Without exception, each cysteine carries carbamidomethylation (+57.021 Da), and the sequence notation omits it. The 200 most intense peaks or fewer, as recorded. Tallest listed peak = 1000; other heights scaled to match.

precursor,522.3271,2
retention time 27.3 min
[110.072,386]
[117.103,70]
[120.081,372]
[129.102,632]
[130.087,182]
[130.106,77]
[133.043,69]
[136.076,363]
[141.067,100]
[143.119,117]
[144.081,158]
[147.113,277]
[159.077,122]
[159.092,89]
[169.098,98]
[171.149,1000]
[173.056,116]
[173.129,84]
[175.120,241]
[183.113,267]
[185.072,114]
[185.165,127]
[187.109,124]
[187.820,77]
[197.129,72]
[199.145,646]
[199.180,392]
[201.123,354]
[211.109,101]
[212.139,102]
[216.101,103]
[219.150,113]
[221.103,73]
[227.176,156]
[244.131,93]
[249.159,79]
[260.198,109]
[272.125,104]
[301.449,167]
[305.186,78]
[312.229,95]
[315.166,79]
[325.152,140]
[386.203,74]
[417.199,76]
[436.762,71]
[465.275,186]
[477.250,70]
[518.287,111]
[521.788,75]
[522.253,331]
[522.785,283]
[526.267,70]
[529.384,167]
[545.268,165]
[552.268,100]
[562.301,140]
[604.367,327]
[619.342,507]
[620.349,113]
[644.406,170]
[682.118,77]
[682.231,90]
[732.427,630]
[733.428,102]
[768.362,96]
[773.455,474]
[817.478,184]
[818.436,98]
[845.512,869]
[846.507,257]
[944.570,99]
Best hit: VVIITNVASK (0.99)
Modified residues: none; Chemical formula: C47H86N12O14; Calculated monoisotopic mass: 1042.6386 Da; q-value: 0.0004; Protein match: Glutathione peroxidase (gpx4a, A0A8M1PAF3); Position in protein: 60-69; Neutral mass: 1042.640 Da; Order not shown by the fragments: T5-V7, A8-S9
Ion assignments: 129.102 y1-H2O; 130.087 y1-NH3; 130.106 y1-H2O M+1; 147.113 y1; 171.149 a2; 199.145 b2; 305.186 y3; 312.229 b3; 315.166 TNV internal; 386.203 TNVA internal; 619.342 y6; 620.349 y6 M+1; 732.427 y7; 733.428 y7 M+1; 845.512 y8

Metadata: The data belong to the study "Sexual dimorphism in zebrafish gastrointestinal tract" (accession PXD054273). Species sampled: Danio rerio. Recorded for this sample: material: gastrointestinal tract. The proteins underwent trypsin digestion. MS/MS on Q Exactive HF, fragmentation by HCD.